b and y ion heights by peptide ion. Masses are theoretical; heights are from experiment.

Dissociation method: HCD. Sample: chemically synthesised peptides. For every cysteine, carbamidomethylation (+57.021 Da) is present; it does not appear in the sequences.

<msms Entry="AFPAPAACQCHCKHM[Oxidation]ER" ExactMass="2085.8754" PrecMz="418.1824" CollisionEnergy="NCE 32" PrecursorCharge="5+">
<mz>175.119 219.113 294.632 304.162 316.166 338.485 387.203 438.694 451.197 484.255 487.858 507.224 511.537 535.216 546.236 567.567 587.239 588.256 651.268 716.351 731.284 766.802 802.321 818.850 876.381 1013.440</mz>
<i>41 56 15 17 68 3 100 16 23 23 29 26 29 18 52 44 28 43 14 14 50 45 48 9 16 3</i>
<assignment>"y1+" "b2+" "y4++" "y2+" "b3+" "y7+++" "b4+" "y6++" "y3+" "b5+" "y10+++" "y7++" "y11+++" "y12+++" "b14+++" "y13+++" "y8++" "y4+" "y9++" "y5+" "y10++" "y11++" "y12++" "b14++" "y6+" "y7+"</assignment>
</msms>

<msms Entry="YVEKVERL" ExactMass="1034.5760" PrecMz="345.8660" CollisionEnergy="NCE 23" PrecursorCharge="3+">
<mz>258.661 263.139 288.203 322.708 387.229 417.246 436.764 516.314 644.409 773.452</mz>
<i>2 5 5 23 38 19 100 36 23 6</i>
<assignment>"y4++" "b2+" "y2+" "y5++" "y6++" "y3+" "y7++" "y4+" "y5+" "y6+"</assignment>
</msms>

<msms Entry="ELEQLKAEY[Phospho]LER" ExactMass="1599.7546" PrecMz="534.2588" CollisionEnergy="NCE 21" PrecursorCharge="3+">
<mz>175.119 243.134 304.162 330.641 372.177 395.163 417.246 430.681 494.729 551.271 615.300 660.275 679.821 736.363 789.318 860.355</mz>
<i>3 8 8 5 1 14 9 24 100 94 49 17 58 4 4 7</i>
<assignment>"y1+" "b2+" "y2+" "y4++" "b3+" "y5++" "y3+" "y6++" "y7++" "y8++" "y9++" "y4+" "y10++" "y11++" "y5+" "y6+"</assignment>
</msms>

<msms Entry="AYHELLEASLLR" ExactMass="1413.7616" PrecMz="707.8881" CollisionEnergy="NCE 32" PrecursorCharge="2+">
<mz>175.119 235.108 288.203 372.167 401.287 488.319 501.209 559.356 590.838 614.293 672.370 688.399 727.377 801.483 856.420 914.567 927.457 1014.489 1043.609 1180.668</mz>
<i>18 2 3 67 3 10 45 30 100 22 7 44 8 62 4 81 2 1 83 13</i>
<assignment>"y1+" "b2+" "y2+" "b3+" "y3+" "y4+" "b4+" "y5+" "y10++" "b5+" "y11++" "y6+" "b6+" "y7+" "b7+" "y8+" "b8+" "b9+" "y9+" "y10+"</assignment>
</msms>

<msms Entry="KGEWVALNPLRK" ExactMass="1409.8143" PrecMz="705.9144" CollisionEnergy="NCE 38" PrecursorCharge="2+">
<mz>147.113 186.124 303.214 315.166 501.246 513.351 600.314 627.394 641.867 740.478 811.515 910.583 1096.663 1225.705 1282.727</mz>
<i>65 12 13 20 13 22 8 18 15 25 100 55 30 12 45</i>
<assignment>"y1+" "b2+" "y2+" "b3+" "b4+" "y4+" "b5+" "y5+" "y11++" "y6+" "y7+" "y8+" "y9+" "y10+" "y11+"</assignment>
</msms>

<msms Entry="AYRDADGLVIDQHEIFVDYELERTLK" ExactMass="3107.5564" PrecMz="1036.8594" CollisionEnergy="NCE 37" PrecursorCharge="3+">
<mz>147.113 235.108 260.197 361.245 391.209 431.706 481.241 506.236 517.346 537.783 577.273 595.296 646.388 692.300 706.875 727.855 749.321 759.472 792.376 848.918 862.405 888.515 896.467 922.452 960.497 961.474 1018.010 1029.500 1051.578 1074.558 1166.605 1189.585 1265.674 1266.653 1317.643 1412.742 1525.826 1654.869 1791.928</mz>
<i>6 3 3 4 6 5 8 10 14 2 5 8 6 84 3 38 17 18 77 13 53 11 6 6 4 60 3 5 56 26 41 100 28 16 65 53 37 22 3</i>
<assignment>"y1+" "b2+" "y2+" "y3+" "b3+" "b8++" "b9++" "b4+" "y4+" "b10++" "b5+" "b11++" "y5+" "b6+" "y11++" "b13++" "b7+" "y6+" "b14++" "b15++" "b8+" "y7+" "y14++" "b16++" "y15++" "b9+" "y16++" "b18++" "y8+" "b10+" "y9+" "b11+" "y10+" "y21++" "b12+" "y11+" "y12+" "y13+" "y14+"</assignment>
</msms>

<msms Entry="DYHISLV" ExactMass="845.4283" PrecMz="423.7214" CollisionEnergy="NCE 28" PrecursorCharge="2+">
<mz>118.086 231.170 308.640 416.156 529.241 616.273 729.357</mz>
<i>100 10 4 85 47 88 13</i>
<assignment>"y1+" "y2+" "b5++" "b3+" "b4+" "b5+" "b6+"</assignment>
</msms>

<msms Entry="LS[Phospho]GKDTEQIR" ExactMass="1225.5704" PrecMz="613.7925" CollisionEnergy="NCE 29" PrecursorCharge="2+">
<mz>175.119 288.203 416.262 445.241 473.751 545.304 557.250 646.352 761.379 889.474 946.495</mz>
<i>15 8 13 17 17 14 4 46 100 6 5</i>
<assignment>"y1+" "y2+" "y3+" "y7++" "y8++" "y4+" "y9++" "y5+" "y6+" "y7+" "y8+"</assignment>
</msms>